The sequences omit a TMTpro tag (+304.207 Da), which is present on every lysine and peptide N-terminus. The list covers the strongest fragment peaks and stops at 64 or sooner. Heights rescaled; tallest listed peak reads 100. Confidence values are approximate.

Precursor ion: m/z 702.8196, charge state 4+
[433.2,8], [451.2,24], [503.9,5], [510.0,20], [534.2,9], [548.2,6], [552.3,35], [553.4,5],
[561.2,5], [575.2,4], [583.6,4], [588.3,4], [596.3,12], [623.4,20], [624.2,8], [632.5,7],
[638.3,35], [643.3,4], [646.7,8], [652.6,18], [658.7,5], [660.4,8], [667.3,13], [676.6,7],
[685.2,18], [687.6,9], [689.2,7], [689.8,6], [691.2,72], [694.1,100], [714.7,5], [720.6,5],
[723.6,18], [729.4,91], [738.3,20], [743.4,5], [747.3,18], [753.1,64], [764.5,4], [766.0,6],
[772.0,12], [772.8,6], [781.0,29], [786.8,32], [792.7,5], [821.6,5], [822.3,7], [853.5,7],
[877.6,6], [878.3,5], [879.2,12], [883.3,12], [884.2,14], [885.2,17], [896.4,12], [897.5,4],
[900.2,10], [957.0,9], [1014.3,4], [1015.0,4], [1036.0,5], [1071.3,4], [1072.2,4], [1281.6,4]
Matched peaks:
451.2 y1 +K
552.3 y2 +T
623.4 y3 +A
738.3 y4 +D
853.5 y5 +D
900.2 y13++
957.0 y14++ +N
1014.3 y15++ +D
1071.3 y16++ +N
433.2 b1 +Q
596.3 b2 +Y
667.3 b3 +A
896.4 b5 +ND
660.4 b9++
753.1 b11++ +GE
1036.0 b15++
878.3 b5-H2O
534.2 y2-H2O or b7++
553.4 y2 isotope
624.2 y3 isotope
897.5 b5 isotope
Peptide call: QYANDNGVDGEWTYDDATK + a calcium ion in place of two protons (+37.947 Da) (site open) [high]
Source protein: Immunoglobulin G-binding protein G (spg, P06654)
Position in protein: 258-276
Organism: Streptococcus sp.
Measured neutral mass: 2807.249 Da

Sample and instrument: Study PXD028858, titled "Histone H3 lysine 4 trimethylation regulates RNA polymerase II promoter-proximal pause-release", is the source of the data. This sample is of Mus musculus origin. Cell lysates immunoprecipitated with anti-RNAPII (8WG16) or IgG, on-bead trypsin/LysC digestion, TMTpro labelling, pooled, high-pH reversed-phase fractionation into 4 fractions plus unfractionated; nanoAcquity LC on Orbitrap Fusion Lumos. The sample: strain: E14 embryonic stem cells, DPY30-mAID; material: cells; extract: immunoprecipitate; mixed conditions: vehicle (DMSO) 0 h and auxin 8 h; anti-RNA polymerase II and IgG control pull-downs. The peptides come from proteins digested with trypsin. Instrument: Orbitrap Fusion Lumos; fragmentation: CID. MS2 resolution: low (0.5 m/z tolerance).